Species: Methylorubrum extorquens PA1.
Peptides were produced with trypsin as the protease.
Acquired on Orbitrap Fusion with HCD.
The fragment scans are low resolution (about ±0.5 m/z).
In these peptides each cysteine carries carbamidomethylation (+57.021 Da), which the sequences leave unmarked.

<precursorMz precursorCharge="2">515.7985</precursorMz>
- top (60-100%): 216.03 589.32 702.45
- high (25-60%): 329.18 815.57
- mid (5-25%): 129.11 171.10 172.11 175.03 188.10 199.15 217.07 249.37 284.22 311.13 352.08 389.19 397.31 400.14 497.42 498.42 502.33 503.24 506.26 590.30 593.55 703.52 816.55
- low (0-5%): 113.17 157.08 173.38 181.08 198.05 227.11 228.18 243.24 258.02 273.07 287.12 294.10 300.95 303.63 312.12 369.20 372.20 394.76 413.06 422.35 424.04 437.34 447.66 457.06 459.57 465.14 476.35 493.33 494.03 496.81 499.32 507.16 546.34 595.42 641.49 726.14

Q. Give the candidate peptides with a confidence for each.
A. TNLLSLVDR (0.99)

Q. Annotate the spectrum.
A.
- y1-H2O, 157.08
- y1, 175.03
- a2, 188.10
- b2-H2O, 198.05
- b2-NH3, 199.15
- b2, 216.03
- y2-NH3, 273.07
- b3-H2O, 311.13
- b3, 329.18
- y3-NH3, 372.20
- y3, 389.19
- y4, 502.33
- y4 isotope, 503.24
- y5, 589.32
- y5 isotope, 590.30
- y6, 702.45
- y6 isotope, 703.52
- y7, 815.57
- y7 isotope, 816.55

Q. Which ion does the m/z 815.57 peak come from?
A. The signal at m/z 815.57 corresponds to y7, namely the last 7 residues (LLSLVDR), charge 1+.

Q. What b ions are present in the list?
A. b2 and b3.

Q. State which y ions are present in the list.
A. y1, y3, y4, y5, y6 and y7.